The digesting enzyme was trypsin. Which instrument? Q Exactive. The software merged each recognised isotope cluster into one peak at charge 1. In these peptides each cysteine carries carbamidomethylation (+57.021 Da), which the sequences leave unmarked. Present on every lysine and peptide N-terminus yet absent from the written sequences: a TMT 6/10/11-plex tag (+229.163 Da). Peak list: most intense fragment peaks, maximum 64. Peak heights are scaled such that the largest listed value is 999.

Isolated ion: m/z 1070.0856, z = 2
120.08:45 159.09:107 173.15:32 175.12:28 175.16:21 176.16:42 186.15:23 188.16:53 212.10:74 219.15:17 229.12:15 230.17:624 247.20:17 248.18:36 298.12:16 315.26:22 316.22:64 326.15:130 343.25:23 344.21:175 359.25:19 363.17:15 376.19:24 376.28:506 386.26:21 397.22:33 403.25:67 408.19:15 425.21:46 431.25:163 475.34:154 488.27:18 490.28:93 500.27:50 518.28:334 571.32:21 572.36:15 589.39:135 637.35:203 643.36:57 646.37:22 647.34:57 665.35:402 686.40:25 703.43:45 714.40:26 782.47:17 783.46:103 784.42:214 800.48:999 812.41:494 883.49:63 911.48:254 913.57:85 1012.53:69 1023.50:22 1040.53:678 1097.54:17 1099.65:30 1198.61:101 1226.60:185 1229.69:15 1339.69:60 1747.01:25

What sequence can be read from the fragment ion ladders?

The neutral mass is 2138.157 Da for the 2+ precursor at m/z 1070.0856.

From a start of water plus a proton (19.018), the y ions read from the C-terminal end:
y1 376.28: +357.26 = K(+229.16)
y2 475.34: +99.06 = V
y3 589.39: +114.05 = N
y4 703.43: +114.04 = N
y5 800.48: +97.05 = P
y6 913.57: +113.09 = L/I
y7 1099.65: +186.08 = W
Delta (MH+ - last y): 1039.51 = unidentified residues

The b series is read from the N-terminus and starts from a proton (1.007):
b1 344.21: +343.20 = N with the terminal +229.16
b2 431.25: +87.04 = S
b3 518.28: +87.03 = S
b4 665.35: +147.07 = F
b5 812.41: +147.06 = F
b6 911.48: +99.07 = V
b7 1040.53: +129.05 = E
b8 1226.60: +186.07 = W
b9 1339.69: +113.09 = L/I

Record: peptide NSSFFVEWIPNNVK, matched; mass 2138.157 Da, calculated. These steps cannot tell L from I.

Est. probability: 99%
Peak labels:
  376.28 y1
  475.34 y2
  589.39 y3
  703.43 y4
  800.48 y5
  913.57 y6
  1099.65 y7
  344.21 b1
  431.25 b2
  518.28 b3
  665.35 b4
  812.41 b5
  911.48 b6
  1040.53 b7
  1226.60 b8
  1339.69 b9
  359.25 y1-NH3
  572.36 y3-NH3
  686.40 y4-NH3
  783.46 y5-NH3
  500.27 b3-H2O
  647.34 b4-H2O
  1023.50 b7-NH3
  316.22 a1
  403.25 a2
  490.28 a3
  637.35 a4
  784.42 a5
  883.49 a6
  1012.53 a7
  1198.61 a8
  212.10 internal-PN
  229.12 internal-VE
  326.15 internal-PNN
  376.19 internal-FVE
  425.21 internal-PNNV
  120.08 F immonium
  159.09 W immonium
  230.17 whole tag